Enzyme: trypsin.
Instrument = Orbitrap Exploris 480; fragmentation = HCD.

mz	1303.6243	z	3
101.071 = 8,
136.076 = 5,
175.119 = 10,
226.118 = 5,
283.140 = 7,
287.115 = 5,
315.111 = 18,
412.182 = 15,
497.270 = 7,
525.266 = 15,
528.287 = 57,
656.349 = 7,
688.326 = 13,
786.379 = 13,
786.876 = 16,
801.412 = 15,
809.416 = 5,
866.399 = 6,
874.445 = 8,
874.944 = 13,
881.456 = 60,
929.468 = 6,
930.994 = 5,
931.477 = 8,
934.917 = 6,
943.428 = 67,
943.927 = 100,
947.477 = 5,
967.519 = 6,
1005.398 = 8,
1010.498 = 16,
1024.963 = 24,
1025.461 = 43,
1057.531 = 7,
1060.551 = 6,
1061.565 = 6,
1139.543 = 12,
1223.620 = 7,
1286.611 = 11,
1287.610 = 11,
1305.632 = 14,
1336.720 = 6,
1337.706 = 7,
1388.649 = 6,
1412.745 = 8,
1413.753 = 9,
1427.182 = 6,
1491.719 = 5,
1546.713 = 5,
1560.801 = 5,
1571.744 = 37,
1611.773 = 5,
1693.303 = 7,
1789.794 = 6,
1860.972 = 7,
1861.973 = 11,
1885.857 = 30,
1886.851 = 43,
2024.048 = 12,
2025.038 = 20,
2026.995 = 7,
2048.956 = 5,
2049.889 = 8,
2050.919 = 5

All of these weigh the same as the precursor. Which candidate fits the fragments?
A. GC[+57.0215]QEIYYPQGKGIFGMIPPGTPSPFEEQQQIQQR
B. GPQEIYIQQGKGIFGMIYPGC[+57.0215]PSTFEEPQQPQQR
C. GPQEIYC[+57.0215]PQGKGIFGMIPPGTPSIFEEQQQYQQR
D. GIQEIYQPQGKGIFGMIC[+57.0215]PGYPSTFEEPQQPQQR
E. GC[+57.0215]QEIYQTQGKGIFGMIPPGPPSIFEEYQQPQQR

Which one? B, GPQEIYIQQGKGIFGMIYPGC[+57.0215]PSTFEEPQQPQQR. For the b and y ions, the match counts are 2 for A, 25 for B, 5 for C, 17 for D and 5 for E.

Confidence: 0.99
Peak labels: 175.119 = y1, 528.287 = y4, 656.349 = y5, 881.456 = y7, 1010.498 = y8, 1139.543 = y9, 1286.611 = y10, 1571.744 = y13, 786.379 = y13^2, 866.399 = y14^2, 1885.857 = y16, 943.428 = y16^2, 1024.963 = y17^2, 283.140 = b3, 412.182 = b4, 525.266 = b5, 688.326 = b6, 801.412 = b7, 929.468 = b8, 1057.531 = b9, 1412.745 = b13, 874.445 = b16^2, 1860.972 = b17, 930.994 = b17^2, 2024.048 = b18, 934.917 = y16-NH3^2, 497.270 = a5, 226.118 = internal-PQ, 315.111 = internal-PGC[+57.0215], 101.071 = Q immonium, 136.076 = Y immonium, 786.876 = y13^2 13C, 874.944 = b16^2 13C, 943.927 = y16^2 13C, 1025.461 = y17^2 13C, 1287.610 = y10 13C, 1413.753 = b13 13C, 1861.973 = b17 13C, 1886.851 = y16 13C, 2025.038 = b18 13C